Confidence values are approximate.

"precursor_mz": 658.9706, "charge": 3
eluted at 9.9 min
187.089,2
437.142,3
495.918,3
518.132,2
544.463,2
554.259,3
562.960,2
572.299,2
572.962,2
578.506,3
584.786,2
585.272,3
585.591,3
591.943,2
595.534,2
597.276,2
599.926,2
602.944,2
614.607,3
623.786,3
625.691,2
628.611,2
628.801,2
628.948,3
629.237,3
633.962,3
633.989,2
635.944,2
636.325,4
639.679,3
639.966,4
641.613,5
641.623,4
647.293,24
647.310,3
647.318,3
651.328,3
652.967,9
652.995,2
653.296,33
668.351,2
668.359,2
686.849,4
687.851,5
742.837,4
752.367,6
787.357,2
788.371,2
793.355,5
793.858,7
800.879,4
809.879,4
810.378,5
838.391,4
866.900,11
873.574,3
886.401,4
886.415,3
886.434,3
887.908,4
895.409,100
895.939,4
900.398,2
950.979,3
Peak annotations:
787.357 → y7
886.434 → y8 +V
572.299 → y10(2+) +TR
636.325 → y11(2+) +Q
686.849 → y12(2+) +T
752.367 → y13(2+) +M
809.879 → y14(2+) +D
838.391 → y15(2+) +G
866.900 → y16(2+) +G
895.409 → y17(2+) +G
597.276 → y17(3+)
639.966 → y18(3+) +Q
554.259 → y5-H2O
800.879 → y14-H2O(2+)
886.401 → y17-H2O(2+)
652.967 → precursor-H2O(3+)
653.296 → precursor-NH3(3+)
810.378 → y14(2+) isotope
Best match: GQGGGDMTQTRVSQEHTSV
Confidence: very high
Modifications: none | Calculated monoisotopic mass: 1973.8861 Da | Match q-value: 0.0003 | Neutral mass: 1973.890 Da

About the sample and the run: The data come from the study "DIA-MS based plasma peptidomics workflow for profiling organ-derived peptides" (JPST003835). The sample comes from Mus musculus. Protease treatment was omitted before the peptides were measured. Instrument: timsTOF HT.